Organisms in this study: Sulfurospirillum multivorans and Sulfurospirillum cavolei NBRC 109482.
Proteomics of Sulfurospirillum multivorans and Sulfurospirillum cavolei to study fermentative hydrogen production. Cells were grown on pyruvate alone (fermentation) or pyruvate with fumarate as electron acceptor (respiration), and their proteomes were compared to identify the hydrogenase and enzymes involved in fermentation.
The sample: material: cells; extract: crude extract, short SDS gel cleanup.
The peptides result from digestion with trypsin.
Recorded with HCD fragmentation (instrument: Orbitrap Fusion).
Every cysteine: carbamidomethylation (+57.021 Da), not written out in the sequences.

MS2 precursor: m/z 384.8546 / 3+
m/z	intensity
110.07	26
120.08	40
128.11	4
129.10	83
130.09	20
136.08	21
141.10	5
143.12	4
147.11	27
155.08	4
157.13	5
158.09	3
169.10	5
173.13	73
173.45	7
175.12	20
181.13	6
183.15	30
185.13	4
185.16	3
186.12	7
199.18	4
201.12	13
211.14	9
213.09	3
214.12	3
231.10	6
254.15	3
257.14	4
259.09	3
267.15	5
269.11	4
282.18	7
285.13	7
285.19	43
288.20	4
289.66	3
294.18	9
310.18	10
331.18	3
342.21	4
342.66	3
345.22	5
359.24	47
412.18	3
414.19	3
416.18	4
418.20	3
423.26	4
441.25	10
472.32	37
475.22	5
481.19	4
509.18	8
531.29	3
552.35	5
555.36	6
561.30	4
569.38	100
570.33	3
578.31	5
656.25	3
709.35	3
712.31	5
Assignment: GKEEMHFFK 0.99
Elemental formula: C53H77N13O14S; Theoretical neutral mass: 1151.5434 Da; Share of listed intensity explained: 31%; Bond coverage: 6 of 8; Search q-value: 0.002; Organism: Sulfurospirillum multivorans; Observed mass: 1151.542 Da; Order not fixed by the main ion series: G1-K2
Ion assignments: y1+ (147.11); y2+ (294.18); y3+ (441.25); y4+ (578.31); y4++ (289.66); y5+ (709.35); b2+ (186.12); b6+ (712.31); y1-H2O+ (129.10); y1-NH3+ (130.09); y7-H2O++ (475.22); b2-NH3+ (169.10); MHF internal (416.18); H immonium (110.07); F immonium (120.08)